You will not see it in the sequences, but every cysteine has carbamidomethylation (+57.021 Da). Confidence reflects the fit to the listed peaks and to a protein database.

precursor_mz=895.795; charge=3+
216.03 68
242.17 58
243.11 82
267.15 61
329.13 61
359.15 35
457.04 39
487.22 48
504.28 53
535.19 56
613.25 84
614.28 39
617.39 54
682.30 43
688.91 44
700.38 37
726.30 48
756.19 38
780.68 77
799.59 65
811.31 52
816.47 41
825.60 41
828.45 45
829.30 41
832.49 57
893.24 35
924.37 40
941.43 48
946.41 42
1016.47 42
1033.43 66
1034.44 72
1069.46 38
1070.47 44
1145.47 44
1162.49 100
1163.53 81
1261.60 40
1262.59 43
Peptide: SQLQNQELQIELVESNSQLQQTK (secure)
PTMs: none | Bonds covered: 13 of 22 | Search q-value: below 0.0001 | Source protein: Chromosome segregation ATPase-like protein (Tery_1497, Q115P0) | Location: 880-902 | Stretches of unproven order: S1-Q2, N5-E7, I10-L12, S17-Q18, Q20-K23
Fragment annotation:
216.03 68 b2
242.17 58 ?
243.11 82 ?
267.15 61 ?
329.13 61 b3
359.15 35 ?
457.04 39 b4
487.22 48 ?
504.28 53 y4
535.19 56 ?
613.25 84 ?
614.28 39 ?
617.39 54 y5
682.30 43 ?
688.91 44 ?
700.38 37 ?
726.30 48 ?
756.19 38 ?
780.68 77 ?
799.59 65 ?
811.31 52 ?
816.47 41 ?
825.60 41 ?
828.45 45 b7
829.30 41 ?
832.49 57 y7
893.24 35 ?
924.37 40 ?
941.43 48 b8
946.41 42 y8
1016.47 42 ?
1033.43 66 y9
1034.44 72 ?
1069.46 38 b9
1070.47 44 ?
1145.47 44 ?
1162.49 100 y10
1163.53 81 y10 isotope
1261.60 40 y11
1262.59 43 ?

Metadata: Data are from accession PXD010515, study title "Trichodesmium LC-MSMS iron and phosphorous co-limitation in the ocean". The sample under study is from Trichodesmium erythraeum IMS101. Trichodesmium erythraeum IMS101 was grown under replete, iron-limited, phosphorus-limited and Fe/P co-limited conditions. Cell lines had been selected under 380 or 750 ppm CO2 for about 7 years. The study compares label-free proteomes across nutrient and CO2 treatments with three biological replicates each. Recorded for this sample: strain: IMS101. The peptides come from proteins digested with trypsin. Acquired on Orbitrap Fusion. Low-resolution MS/MS; allow 0.5 m/z on fragment masses.